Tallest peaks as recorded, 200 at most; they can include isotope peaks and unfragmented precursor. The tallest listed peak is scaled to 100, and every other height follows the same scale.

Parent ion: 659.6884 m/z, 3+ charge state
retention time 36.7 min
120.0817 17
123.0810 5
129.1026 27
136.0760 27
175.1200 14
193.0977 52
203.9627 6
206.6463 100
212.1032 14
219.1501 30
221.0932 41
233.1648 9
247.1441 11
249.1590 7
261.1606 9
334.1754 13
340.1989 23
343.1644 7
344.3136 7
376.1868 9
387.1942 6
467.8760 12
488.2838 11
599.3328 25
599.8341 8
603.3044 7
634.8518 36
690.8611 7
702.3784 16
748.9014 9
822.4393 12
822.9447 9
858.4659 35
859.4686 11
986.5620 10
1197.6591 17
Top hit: GYIFVEAPNKGVVDEAIR, probability 99%
Molecular formula: C90H141N23O27
Calculated monoisotopic mass: 1976.0367 Da
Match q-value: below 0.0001
Protein match: Transcription elongation factor Spt5 (spt5, Q8TZK1)
Protein positions: 44-61
Precursor neutral mass: 1976.043 Da
Identified fragments:
Imm-F	120.0817
Imm-Y	136.0760
y1	175.1200
a2	193.0977
internal-PN	212.1032
internal-FV-CO	219.1501
b2	221.0932
internal-IF-CO	233.1648
internal-FV	247.1441
internal-IF	261.1606
b3	334.1754
internal-PNK	340.1989
internal-FVE	376.1868
y4	488.2838
y11(2+)	599.3328
y11(2+) iso1	599.8341
y5	603.3044
y12(2+)	634.8518
y13-NH3(2+)	690.8611
y6	702.3784
y14(2+)	748.9014
y15(2+)	822.4393
y15(2+) iso1	822.9447
y8	858.4659
y8 iso1	859.4686
y9	986.5620
y11	1197.6591

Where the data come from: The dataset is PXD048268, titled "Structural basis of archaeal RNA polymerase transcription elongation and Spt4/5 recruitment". Taxonomy: Pyrococcus furiosus. Recorded for this sample: material: His-tag affinity eluate from cell lysate; genotype: His-tagged rpoD (RNA polymerase subunit D); treatment: pulldown bait: His-tagged RNA polymerase; time: 12 hours growth; medium: half-strength SME with yeast extract, peptone, pyruvate; setting: 95 °C, anaerobic. Digestion: trypsin. The mass spectrometer used for acquisition was Q Exactive HF.